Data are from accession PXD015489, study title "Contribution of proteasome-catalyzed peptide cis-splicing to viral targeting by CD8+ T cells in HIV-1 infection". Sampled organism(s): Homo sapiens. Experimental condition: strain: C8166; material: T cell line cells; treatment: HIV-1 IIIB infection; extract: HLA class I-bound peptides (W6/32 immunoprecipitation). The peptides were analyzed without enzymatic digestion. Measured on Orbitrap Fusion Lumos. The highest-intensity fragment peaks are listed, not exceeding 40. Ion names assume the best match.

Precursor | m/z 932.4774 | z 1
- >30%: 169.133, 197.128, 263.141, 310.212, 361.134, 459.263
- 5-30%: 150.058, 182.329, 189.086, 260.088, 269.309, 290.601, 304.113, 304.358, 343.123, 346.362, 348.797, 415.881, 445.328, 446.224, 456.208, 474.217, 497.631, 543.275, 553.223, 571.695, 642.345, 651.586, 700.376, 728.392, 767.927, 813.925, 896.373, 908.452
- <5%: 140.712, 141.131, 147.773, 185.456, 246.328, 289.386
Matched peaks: 150.058 -> y(1) +M, 263.141 -> y(2) +L, 459.263 -> y(4) +PV, 189.086 -> b(2) +TS, 304.113 -> b(3) +D, 361.134 -> b(4) +G, 474.217 -> b(5) +I, 343.123 -> b(4)-H2O, 456.208 -> b(5)-H2O, 446.224 -> a(5), 260.088 -> internal SDG, 310.212 -> internal IPV
Best hit: TSDGIPVLM
Certainty: 99%
Modified residues: none | Monoisotopic mass: 931.4685 Da | Precursor mass error: +1.8 ppm | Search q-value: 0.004 | From protein: Glycerophosphodiester phosphodiesterase 1 (GDE1, Q9NZC3) | Measured neutral mass: 931.470 Da